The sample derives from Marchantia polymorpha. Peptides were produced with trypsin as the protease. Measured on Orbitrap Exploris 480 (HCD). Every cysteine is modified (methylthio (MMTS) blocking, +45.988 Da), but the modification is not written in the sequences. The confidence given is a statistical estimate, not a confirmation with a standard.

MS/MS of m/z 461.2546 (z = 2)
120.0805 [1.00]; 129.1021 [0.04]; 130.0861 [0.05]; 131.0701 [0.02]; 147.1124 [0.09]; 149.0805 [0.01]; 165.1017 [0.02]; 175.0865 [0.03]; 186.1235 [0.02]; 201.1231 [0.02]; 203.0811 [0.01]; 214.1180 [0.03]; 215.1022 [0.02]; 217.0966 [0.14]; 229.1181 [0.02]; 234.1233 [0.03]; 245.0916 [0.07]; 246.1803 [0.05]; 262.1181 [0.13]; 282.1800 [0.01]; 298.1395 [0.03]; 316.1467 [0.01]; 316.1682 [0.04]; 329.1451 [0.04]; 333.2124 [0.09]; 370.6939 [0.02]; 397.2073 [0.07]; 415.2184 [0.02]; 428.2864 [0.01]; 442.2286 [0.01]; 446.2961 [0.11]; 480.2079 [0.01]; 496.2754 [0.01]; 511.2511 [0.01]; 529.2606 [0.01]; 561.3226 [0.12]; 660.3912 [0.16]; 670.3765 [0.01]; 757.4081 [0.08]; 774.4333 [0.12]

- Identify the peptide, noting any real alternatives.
  FNVDLSVK (prob. 99%)

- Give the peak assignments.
  147.1124: y1; 246.1803: y2; 333.2124: y3; 446.2961: y4; 561.3226: y5; 660.3912: y6; 774.4333: y7; 262.1181: b2; 129.1021: y1-H2O; 130.0861: y1-NH3; 428.2864: y4-H2O; 757.4081: y7-NH3; 245.0916: b2-NH3; 234.1233: a2; 186.1235: int(NV-CO); 201.1231: int(LS); 214.1180: int(NV); 215.1022: int(VD); 229.1181: int(DL); 298.1395: int(DLS-H2O); 316.1467: int(DLS); 329.1451: int(NVD); 415.2184: int(VDLS); 442.2286: int(NVDL); 120.0805: imm. F